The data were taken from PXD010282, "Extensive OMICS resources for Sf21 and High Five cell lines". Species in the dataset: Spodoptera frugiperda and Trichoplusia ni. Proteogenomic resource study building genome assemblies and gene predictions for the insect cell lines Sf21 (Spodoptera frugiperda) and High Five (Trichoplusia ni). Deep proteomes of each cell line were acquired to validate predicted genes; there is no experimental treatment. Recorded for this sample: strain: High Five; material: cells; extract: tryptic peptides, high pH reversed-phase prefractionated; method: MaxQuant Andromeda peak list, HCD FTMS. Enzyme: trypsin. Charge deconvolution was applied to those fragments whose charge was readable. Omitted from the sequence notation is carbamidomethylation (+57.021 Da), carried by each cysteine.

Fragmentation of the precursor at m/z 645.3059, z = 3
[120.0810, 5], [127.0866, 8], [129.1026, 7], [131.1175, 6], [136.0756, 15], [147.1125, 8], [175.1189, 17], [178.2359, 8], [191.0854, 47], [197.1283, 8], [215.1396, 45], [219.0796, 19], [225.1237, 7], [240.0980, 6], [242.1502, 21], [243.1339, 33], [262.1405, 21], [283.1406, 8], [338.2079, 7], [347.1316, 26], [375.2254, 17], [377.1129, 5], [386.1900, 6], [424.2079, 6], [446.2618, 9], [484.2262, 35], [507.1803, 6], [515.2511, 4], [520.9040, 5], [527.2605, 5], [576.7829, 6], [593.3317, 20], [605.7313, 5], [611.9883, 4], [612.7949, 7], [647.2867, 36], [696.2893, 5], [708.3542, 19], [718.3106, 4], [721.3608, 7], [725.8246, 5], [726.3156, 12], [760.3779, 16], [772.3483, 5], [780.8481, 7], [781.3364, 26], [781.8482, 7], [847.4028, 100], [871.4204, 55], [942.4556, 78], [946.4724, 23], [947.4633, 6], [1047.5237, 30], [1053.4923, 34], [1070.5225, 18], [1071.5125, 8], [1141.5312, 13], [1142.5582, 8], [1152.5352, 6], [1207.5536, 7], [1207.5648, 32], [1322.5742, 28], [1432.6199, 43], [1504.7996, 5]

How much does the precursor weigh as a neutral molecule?
Multiplying (m/z − 1.00728) by 3 gives a neutral mass of 1932.896 Da.

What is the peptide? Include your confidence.
1. ELLQQDCTVSLYHGDR | 99%

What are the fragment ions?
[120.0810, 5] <unassigned>, [127.0866, 8] <unassigned>, [129.1026, 7] <unassigned>, [131.1175, 6] <unassigned>, [136.0756, 15] <Y immonium>, [147.1125, 8] <unassigned>, [175.1189, 17] <y(1)>, [178.2359, 8] <unassigned>, [191.0854, 47] <unassigned>, [197.1283, 8] <unassigned>, [215.1396, 45] <a(2)>, [219.0796, 19] <unassigned>, [225.1237, 7] <b(2)-H2O>, [240.0980, 6] <unassigned>, [242.1502, 21] <internal LQ>, [243.1339, 33] <b(2)>, [262.1405, 21] <unassigned>, [283.1406, 8] <unassigned>, [338.2079, 7] <b(3)-H2O>, [347.1316, 26] <unassigned>, [375.2254, 17] <unassigned>, [377.1129, 5] <internal DCT>, [386.1900, 6] <unassigned>, [424.2079, 6] <y(7)^2>, [446.2618, 9] <unassigned>, [484.2262, 35] <y(4)>, [507.1803, 6] <unassigned>, [515.2511, 4] <y(9)-H2O^2>, [520.9040, 5] <unassigned>, [527.2605, 5] <unassigned>, [576.7829, 6] <unassigned>, [593.3317, 20] <unassigned>, [605.7313, 5] <unassigned>, [611.9883, 4] <unassigned>, [612.7949, 7] <unassigned>, [647.2867, 36] <y(5)>, [696.2893, 5] <unassigned>, [708.3542, 19] <unassigned>, [718.3106, 4] <unassigned>, [721.3608, 7] <unassigned>, [725.8246, 5] <y(12)^2>, [726.3156, 12] <unassigned>, [760.3779, 16] <y(6)>, [772.3483, 5] <unassigned>, [780.8481, 7] <y(13)-H2O^2>, [781.3364, 26] <y(13)-NH3^2>, [781.8482, 7] <unassigned>, [847.4028, 100] <y(7)>, [871.4204, 55] <unassigned>, [942.4556, 78] <unassigned>, [946.4724, 23] <y(8)>, [947.4633, 6] <unassigned>, [1047.5237, 30] <y(9)>, [1053.4923, 34] <unassigned>, [1070.5225, 18] <unassigned>, [1071.5125, 8] <unassigned>, [1141.5312, 13] <unassigned>, [1142.5582, 8] <unassigned>, [1152.5352, 6] <unassigned>, [1207.5536, 7] <y(10)>, [1207.5648, 32] <unassigned>, [1322.5742, 28] <y(11)>, [1432.6199, 43] <y(12)-H2O>, [1504.7996, 5] <unassigned>

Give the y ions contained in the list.
y1, y4, y5, y6, y7, y8, y9, y10, y11 and y12.

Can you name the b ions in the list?
b2.

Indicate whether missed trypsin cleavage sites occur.
The peptide contains none.

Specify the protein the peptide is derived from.
Uncharacterized protein LOC113498027 isoform X1 (LOC113506941, A0A7E5WXL0, Trichoplusia ni), residues 76 to 91; the same sequence is also encoded elsewhere (other genes: 1).